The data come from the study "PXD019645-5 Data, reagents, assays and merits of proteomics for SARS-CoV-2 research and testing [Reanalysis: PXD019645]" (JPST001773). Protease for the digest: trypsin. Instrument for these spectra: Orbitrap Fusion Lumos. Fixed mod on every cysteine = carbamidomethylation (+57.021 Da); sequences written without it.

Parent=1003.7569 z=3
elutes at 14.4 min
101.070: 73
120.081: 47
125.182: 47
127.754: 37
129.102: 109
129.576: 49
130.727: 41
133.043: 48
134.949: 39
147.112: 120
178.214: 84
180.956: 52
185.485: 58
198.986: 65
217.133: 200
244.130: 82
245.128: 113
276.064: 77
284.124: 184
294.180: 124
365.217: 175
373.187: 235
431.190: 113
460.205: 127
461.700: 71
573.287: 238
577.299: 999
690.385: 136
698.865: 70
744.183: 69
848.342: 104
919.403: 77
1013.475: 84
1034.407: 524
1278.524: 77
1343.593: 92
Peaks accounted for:
147.11  y1
294.18  y2
365.22  y3
577.30  y5
690.39  y6
1013.48  y8
1343.59  y11
460.21  b4
573.29  b5
848.34  b7
1034.41  b9
1278.52  b11
129.10  y1-H2O
217.13  internal-PF-CO
244.13  internal-DK
245.13  internal-PF
276.06  internal-CD
284.12  internal-ADP
373.19  internal-PFQ
431.19  internal-ADPF
101.07  immonium Q
120.08  immonium F
133.04  immonium C(cam)
Proposed peptides:
#1 TDDKICDADPFQMENTDCYLPDAFK, near certain, 99%
PTMs: only the fixed ones
Molecular formula: C128H189N31O47S3
Theoretical neutral mass: 3008.2514 Da
Mass error: -0.8 ppm
Matched intensity: 84%
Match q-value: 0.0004